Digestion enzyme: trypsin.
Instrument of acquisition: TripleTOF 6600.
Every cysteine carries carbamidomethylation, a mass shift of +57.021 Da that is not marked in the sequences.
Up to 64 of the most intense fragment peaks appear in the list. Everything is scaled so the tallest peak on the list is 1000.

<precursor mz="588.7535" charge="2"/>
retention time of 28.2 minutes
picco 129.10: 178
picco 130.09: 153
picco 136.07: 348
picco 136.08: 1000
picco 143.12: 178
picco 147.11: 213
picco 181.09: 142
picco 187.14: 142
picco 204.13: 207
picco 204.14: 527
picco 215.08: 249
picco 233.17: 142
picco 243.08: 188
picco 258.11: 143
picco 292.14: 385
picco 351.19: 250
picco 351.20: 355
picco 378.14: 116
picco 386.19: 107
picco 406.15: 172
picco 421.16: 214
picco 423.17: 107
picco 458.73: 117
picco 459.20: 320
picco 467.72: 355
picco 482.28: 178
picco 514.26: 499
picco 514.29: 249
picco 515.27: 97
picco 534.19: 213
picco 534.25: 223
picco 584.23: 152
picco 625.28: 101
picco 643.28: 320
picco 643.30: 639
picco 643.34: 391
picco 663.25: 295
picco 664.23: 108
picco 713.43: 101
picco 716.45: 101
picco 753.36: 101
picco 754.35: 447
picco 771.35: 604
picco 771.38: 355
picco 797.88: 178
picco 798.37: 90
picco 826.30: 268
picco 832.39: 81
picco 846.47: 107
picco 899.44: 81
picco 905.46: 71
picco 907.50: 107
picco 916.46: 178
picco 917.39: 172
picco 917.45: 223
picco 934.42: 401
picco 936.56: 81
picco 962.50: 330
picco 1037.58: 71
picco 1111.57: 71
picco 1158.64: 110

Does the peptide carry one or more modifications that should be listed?
Yes. The peptide carries the following: cyclisation to pyroglutamate on the N-terminus.

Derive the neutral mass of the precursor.
1175.492 Da, where the mass equals 2 times (m/z − 1.00728).

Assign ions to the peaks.
y1-H2O 129.10, y1-NH3 130.09, imm(Y) 136.08, y1 147.11, a2 215.08, b2 243.08, y3 351.20, a3 378.14, y6++ 386.19, b3 406.15, internal MYQ 423.17, y7-NH3++ 459.20, y7++ 467.72, y4 514.26, b4 534.19, internal YQEY 584.23, y5 643.30, b5 663.25, y6-H2O 753.36, y6-NH3 754.35, y6 771.38, b6 826.30, y7-NH3 917.39, y7 934.42

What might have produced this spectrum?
{"[Gln->pyro-Glu]-QMYQEYFGK": "high, 99%"}

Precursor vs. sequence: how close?
The computed m/z is 588.7551; the error is therefore -2.8 ppm.

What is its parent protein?
Annexin (T265_09134, A0A074ZHV1), residues 310 to 318; the same sequence is also encoded elsewhere (other genes: 1).

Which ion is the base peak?
The peak at m/z 136.08 is imm(Y): the immonium ion of tyrosine.

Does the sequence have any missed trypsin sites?
No missed cleavages.